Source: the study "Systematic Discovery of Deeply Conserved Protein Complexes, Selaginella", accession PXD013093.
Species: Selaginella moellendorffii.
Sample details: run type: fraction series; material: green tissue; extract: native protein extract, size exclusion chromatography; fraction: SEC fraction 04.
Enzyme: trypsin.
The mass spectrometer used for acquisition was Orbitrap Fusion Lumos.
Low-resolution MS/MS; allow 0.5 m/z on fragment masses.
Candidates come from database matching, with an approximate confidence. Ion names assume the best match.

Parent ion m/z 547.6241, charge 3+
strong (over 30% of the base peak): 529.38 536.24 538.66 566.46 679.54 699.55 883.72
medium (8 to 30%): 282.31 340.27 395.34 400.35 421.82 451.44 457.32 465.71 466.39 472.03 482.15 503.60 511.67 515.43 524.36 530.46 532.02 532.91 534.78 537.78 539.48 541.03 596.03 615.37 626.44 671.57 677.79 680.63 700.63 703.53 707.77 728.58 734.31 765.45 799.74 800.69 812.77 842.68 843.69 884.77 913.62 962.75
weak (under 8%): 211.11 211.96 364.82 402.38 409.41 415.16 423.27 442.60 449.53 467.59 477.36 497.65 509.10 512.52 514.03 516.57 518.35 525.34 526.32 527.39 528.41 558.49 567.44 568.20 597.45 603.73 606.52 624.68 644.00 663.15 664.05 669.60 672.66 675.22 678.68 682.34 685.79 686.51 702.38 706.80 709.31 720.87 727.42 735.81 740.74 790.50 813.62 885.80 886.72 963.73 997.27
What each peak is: 451.44: y3 | 566.46: y4 | 679.54: y5 | 842.68: y6 | 421.82: y6 2+ | 913.62: y7 | 457.32: y7 2+ | 514.03: y8 2+ | 728.58: b6 | 799.74: b7 | 400.35: b7 2+ | 962.75: b8 | 482.15: b8 2+ | 538.66: b9 2+ | 596.03: b10 2+ | 677.79: b11 2+ | 734.31: b12 2+ | 597.45: b5-H2O | 529.38: b9-H2O 2+ | 567.44: y4 13C | 680.63: y5 13C | 843.69: y6 13C | 963.73: b8 13C
Best hit: KEDEILAYIDYLR
Match confidence: 0.99
Monoisotopic mass: 1639.8457 Da | Error: +2.9 ppm | Bonds covered: 8 of 12 | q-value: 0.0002 | Precursor neutral mass: 1639.850 Da